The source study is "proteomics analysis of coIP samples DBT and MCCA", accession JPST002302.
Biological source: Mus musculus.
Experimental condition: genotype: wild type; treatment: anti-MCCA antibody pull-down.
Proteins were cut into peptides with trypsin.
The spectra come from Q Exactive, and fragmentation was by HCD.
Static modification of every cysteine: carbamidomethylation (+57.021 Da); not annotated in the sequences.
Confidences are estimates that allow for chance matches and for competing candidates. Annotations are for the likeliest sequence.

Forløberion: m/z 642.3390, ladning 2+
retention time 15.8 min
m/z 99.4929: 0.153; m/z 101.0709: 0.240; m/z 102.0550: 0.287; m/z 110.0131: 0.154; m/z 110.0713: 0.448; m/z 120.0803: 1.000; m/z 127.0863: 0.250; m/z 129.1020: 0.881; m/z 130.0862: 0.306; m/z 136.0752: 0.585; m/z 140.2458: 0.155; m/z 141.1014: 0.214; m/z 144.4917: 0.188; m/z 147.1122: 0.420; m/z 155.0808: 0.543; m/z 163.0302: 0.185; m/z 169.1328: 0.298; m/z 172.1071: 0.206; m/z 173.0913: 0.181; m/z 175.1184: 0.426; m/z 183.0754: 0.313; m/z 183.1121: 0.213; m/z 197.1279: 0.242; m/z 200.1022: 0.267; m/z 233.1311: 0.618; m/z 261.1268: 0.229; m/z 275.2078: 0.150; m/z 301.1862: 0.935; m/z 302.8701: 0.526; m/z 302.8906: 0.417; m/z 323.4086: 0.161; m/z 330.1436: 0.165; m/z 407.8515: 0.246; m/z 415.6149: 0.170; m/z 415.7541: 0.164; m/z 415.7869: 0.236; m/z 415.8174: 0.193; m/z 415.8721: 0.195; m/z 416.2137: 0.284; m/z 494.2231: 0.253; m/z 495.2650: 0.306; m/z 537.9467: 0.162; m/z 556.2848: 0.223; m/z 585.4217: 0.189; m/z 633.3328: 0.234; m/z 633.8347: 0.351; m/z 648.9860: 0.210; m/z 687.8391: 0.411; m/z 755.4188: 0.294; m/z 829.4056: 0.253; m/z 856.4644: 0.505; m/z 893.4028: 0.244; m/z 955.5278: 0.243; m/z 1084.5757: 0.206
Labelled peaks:
a1 101.0709
imm(E) 102.0550
imm(H) 110.0713
imm(F) 120.0803
y1-H2O 129.1020
y1-NH3 130.0862
y1 147.1122
a2 172.1071
b2-NH3 183.0754
b2 200.1022
y3 301.1862
y5 495.2650
precursor-H2O^2 633.3328
precursor-H2O^2 13C 633.8347
y7 755.4188
b8-NH3 829.4056
y8 856.4644
y9 955.5278
y10 1084.5757
Call: QAEVTFLGHPGK, probability 99%
PTMs: none; Precursor error: -2.8 ppm; Bond coverage: 7 of 11; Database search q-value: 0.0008; From protein: Nidogen-1 (Nid1, P10493); Protein's organism: Mus musculus; Measured neutral mass: 1282.663 Da; Stretches of unproven order: Q1-A2, F6-L7, G8-H9, P10-G11